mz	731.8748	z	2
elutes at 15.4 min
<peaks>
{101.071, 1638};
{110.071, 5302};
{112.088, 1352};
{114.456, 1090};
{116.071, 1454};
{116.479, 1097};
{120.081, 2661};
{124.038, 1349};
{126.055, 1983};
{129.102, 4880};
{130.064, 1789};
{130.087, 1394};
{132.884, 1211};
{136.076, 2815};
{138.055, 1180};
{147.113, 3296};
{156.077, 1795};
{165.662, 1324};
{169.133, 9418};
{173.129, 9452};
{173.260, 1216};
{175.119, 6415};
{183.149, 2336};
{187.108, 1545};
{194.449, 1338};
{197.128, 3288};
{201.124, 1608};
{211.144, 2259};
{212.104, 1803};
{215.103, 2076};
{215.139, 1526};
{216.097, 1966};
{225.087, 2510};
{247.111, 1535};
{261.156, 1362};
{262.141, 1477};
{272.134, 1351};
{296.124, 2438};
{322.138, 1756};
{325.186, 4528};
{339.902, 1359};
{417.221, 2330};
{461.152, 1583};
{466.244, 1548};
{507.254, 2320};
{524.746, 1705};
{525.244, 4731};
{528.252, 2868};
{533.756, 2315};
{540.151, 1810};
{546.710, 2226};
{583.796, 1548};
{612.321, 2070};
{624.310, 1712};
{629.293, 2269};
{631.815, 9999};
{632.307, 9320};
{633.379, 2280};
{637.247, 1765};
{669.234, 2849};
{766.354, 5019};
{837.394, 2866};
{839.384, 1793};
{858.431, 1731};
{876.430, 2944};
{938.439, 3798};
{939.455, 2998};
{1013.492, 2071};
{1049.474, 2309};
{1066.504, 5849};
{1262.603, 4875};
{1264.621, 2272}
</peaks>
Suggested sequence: TVPVQTAHYYQR
P(correct): 99%
PTMs: none
Formula: C66H99N19O19
Calculated mass: 1461.7365 Da
Precursor error: -1.0 ppm
Matched intensity: 41%
Cleavages seen: 8 of 11
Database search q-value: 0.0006
Protein match: Fondue, isoform B (fon, Q9VIX7)
Position in protein: 275-286
Species: Drosophila melanogaster
Neutral mass: 1461.735 Da
Order taken from the database: T1-V2, P3-V4, Y10-Q11
Explained peaks:
imm(Q) 101.071
imm(H) 110.071
imm(R-NH3) 112.088
imm(Y) 136.076
a2 173.129
y1 175.119
b2 201.124
internal-PVQ 325.186
y3 466.244
y8-H2O 2+ 524.746
y8-NH3 2+ 525.244
y8 2+ 533.756
y4 629.293
y10 2+ 631.815
y5 766.354
y6 837.394
y7 938.439
y8-NH3 1049.474
y8 1066.504
y10 1262.603

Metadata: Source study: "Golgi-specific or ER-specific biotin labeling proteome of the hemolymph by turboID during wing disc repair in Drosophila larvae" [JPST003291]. Taxonomy: Drosophila melanogaster. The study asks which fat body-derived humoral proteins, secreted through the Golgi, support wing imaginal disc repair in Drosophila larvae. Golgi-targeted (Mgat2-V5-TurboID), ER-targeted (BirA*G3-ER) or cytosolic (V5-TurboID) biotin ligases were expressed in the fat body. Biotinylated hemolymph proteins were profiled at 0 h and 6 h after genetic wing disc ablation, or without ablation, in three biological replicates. Proteolysis was carried out with trypsin. Instrument and fragmentation method: Q Exactive, HCD.